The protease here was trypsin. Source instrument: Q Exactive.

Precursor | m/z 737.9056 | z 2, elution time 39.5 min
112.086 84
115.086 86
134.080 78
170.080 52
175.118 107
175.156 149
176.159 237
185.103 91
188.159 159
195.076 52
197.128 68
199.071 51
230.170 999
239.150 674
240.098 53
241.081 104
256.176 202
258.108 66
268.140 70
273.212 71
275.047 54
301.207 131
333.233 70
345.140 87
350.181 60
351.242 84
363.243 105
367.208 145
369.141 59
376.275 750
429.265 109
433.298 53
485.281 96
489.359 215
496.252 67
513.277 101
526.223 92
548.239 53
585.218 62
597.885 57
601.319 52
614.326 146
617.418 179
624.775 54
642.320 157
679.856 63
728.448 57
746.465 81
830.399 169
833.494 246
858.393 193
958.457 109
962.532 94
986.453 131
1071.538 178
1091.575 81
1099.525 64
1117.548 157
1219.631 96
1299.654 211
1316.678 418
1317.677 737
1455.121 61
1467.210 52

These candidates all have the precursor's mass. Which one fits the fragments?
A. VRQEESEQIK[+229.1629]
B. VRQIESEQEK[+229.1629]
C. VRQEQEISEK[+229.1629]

A

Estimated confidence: confident
Peak labels: 112.09 [immonium R-NH3] | 230.17 [cleaved tag] | 239.15 [b2-NH3+] | 256.18 [b2+] | 345.14 [int(SEQ)] | 367.21 [b3-NH3+] | 376.28 [y1+] | 485.28 [a4+] | 489.36 [y2+] | 496.25 [b4-NH3+] | 513.28 [b4+] | 601.32 [y8-H2O++] | 614.33 [a5+] | 617.42 [y3+] | 642.32 [b5+] | 679.86 [y9-NH3++] | 728.45 [y4-H2O+] | 746.47 [y4+] | 830.40 [a7+] | 833.49 [y5+] | 858.39 [b7+] | 958.46 [a8+] | 962.53 [y6+] | 986.45 [b8+] | 1071.54 [a9+] | 1091.58 [y7+] | 1099.53 [b9+] | 1219.63 [y8+]